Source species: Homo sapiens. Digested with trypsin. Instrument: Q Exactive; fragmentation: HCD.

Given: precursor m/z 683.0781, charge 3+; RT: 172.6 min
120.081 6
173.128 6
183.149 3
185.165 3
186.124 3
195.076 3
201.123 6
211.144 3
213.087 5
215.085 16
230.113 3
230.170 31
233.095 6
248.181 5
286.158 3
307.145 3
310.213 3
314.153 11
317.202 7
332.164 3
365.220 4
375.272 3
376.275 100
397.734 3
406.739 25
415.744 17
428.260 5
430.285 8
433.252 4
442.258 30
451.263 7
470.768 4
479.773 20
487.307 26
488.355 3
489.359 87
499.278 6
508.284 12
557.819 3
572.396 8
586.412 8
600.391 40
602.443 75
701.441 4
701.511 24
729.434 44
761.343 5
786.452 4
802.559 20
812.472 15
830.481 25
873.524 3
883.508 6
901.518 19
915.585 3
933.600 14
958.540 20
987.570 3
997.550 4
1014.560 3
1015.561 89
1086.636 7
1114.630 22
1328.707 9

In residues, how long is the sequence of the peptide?
16 residues in total.

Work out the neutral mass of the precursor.
The calculation (m/z − 1.00728) × 3 returns 2046.212 Da.

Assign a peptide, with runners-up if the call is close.
[TMT6plex]-SLGIETAGGVMTVLIK[TMT6plex] [confident, 99%]

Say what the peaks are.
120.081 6 none
173.128 6 TV-CO internal
183.149 3 none
185.165 3 none
186.124 3 none
195.076 3 none
201.123 6 TV internal
211.144 3 none
213.087 5 none
215.085 16 MT-H2O internal
230.113 3 TAG internal
230.170 31 whole tag
233.095 6 MT internal
248.181 5 none
286.158 3 none
307.145 3 none
310.213 3 none
314.153 11 VMT-H2O internal
317.202 7 b_1
332.164 3 VMT internal
365.220 4 none
375.272 3 none
376.275 100 y_1
397.734 3 none
406.739 25 none
415.744 17 none
428.260 5 none
430.285 8 b_2
433.252 4 none
442.258 30 none
451.263 7 none
470.768 4 none
479.773 20 none
487.307 26 b_3
488.355 3 none
489.359 87 y_2
499.278 6 none
508.284 12 none
557.819 3 none
572.396 8 a_4
586.412 8 none
600.391 40 b_4
602.443 75 y_3
701.441 4 a_5
701.511 24 y_4
729.434 44 b_5
761.343 5 none
786.452 4 none
802.559 20 y_5
812.472 15 b_6-H2O
830.481 25 b_6
873.524 3 a_7
883.508 6 b_7-H2O
901.518 19 b_7
915.585 3 y_6-H2O
933.600 14 y_6
958.540 20 b_8
987.570 3 a_9
997.550 4 b_9-H2O
1014.560 3 none
1015.561 89 b_9
1086.636 7 a_10
1114.630 22 b_10
1328.707 9 b_12-H2O

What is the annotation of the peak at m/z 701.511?
m/z: 701.511 | Ion: y_4 | Description: the last 4 residues (VLIK), charge 1+

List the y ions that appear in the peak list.
y1, y2, y3, y4, y5 and y6.

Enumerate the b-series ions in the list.
b1, b2, b3, b4, b5, b6, b7, b8, b9 and b10.

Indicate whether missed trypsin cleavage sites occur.
The peptide contains none.